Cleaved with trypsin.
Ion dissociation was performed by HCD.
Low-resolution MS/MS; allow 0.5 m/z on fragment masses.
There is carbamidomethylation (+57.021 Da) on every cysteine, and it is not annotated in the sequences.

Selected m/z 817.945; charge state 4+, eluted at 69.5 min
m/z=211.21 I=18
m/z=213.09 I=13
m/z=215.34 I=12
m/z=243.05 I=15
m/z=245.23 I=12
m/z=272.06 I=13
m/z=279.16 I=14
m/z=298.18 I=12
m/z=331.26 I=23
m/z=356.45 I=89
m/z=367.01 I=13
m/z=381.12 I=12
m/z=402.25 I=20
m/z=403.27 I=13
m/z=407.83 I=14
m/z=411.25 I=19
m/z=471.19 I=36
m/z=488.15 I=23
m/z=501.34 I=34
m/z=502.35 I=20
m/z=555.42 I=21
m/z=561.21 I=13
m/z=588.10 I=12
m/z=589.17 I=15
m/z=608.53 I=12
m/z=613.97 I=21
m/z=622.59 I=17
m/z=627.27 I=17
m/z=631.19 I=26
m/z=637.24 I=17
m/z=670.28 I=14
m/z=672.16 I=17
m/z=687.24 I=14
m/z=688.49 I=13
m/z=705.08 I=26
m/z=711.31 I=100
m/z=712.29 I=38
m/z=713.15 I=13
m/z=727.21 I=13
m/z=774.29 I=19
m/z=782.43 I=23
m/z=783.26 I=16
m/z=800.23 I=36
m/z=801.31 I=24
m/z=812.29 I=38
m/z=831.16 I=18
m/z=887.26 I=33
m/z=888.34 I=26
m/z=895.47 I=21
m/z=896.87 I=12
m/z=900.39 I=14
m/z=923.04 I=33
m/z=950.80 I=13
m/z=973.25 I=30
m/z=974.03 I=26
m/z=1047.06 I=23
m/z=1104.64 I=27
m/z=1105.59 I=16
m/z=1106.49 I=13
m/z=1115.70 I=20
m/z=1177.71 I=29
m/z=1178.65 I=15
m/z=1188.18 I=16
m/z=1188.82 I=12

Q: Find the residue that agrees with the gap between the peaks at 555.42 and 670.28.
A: The residue matching the gap of 114.86 is aspartate (D), residue mass 115.03.

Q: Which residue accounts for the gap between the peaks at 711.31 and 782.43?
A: The observed gap, 71.12, agrees with the residue mass of alanine (A), 71.04.

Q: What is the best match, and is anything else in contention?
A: KLTVLDAASYDFTAIDDSVKGYLAPLVLNR
Confidence in the match: very strong
Alternatives: none in contention

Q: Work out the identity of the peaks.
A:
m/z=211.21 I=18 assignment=?
m/z=213.09 I=13 assignment=?
m/z=215.34 I=12 assignment=?
m/z=243.05 I=15 assignment=?
m/z=245.23 I=12 assignment=?
m/z=272.06 I=13 assignment=y2-NH3
m/z=279.16 I=14 assignment=?
m/z=298.18 I=12 assignment=?
m/z=331.26 I=23 assignment=?
m/z=356.45 I=89 assignment=y6²⁺
m/z=367.01 I=13 assignment=?
m/z=381.12 I=12 assignment=?
m/z=402.25 I=20 assignment=y3
m/z=403.27 I=13 assignment=?
m/z=407.83 I=14 assignment=?
m/z=411.25 I=19 assignment=?
m/z=471.19 I=36 assignment=?
m/z=488.15 I=23 assignment=?
m/z=501.34 I=34 assignment=y4
m/z=502.35 I=20 assignment=?
m/z=555.42 I=21 assignment=b5
m/z=561.21 I=13 assignment=?
m/z=588.10 I=12 assignment=?
m/z=589.17 I=15 assignment=b11²⁺
m/z=608.53 I=12 assignment=?
m/z=613.97 I=21 assignment=?
m/z=622.59 I=17 assignment=y11²⁺
m/z=627.27 I=17 assignment=?
m/z=631.19 I=26 assignment=?
m/z=637.24 I=17 assignment=?
m/z=670.28 I=14 assignment=b6
m/z=672.16 I=17 assignment=?
m/z=687.24 I=14 assignment=?
m/z=688.49 I=13 assignment=?
m/z=705.08 I=26 assignment=?
m/z=711.31 I=100 assignment=y6
m/z=712.29 I=38 assignment=y6+i
m/z=713.15 I=13 assignment=?
m/z=727.21 I=13 assignment=?
m/z=774.29 I=19 assignment=?
m/z=782.43 I=23 assignment=y7
m/z=783.26 I=16 assignment=?
m/z=800.23 I=36 assignment=?
m/z=801.31 I=24 assignment=?
m/z=812.29 I=38 assignment=b8
m/z=831.16 I=18 assignment=?
m/z=887.26 I=33 assignment=y16²⁺
m/z=888.34 I=26 assignment=?
m/z=895.47 I=21 assignment=y8
m/z=896.87 I=12 assignment=?
m/z=900.39 I=14 assignment=?
m/z=923.04 I=33 assignment=?
m/z=950.80 I=13 assignment=?
m/z=973.25 I=30 assignment=y18²⁺
m/z=974.03 I=26 assignment=?
m/z=1047.06 I=23 assignment=?
m/z=1104.64 I=27 assignment=?
m/z=1105.59 I=16 assignment=?
m/z=1106.49 I=13 assignment=?
m/z=1115.70 I=20 assignment=y10
m/z=1177.71 I=29 assignment=b11
m/z=1178.65 I=15 assignment=b11+i
m/z=1188.18 I=16 assignment=?
m/z=1188.82 I=12 assignment=?

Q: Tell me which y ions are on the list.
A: y3, y4, y6, y7, y8, y10, y11, y16 and y18.

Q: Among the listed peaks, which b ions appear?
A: b5, b6, b8 and b11.

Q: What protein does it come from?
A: Fructosamine deglycase FrlB (frlB, O32157), residues 271 to 300.

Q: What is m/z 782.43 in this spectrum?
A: Peak at m/z 782.43, assigned y7: the last 7 residues (APLVLNR), charge 1+.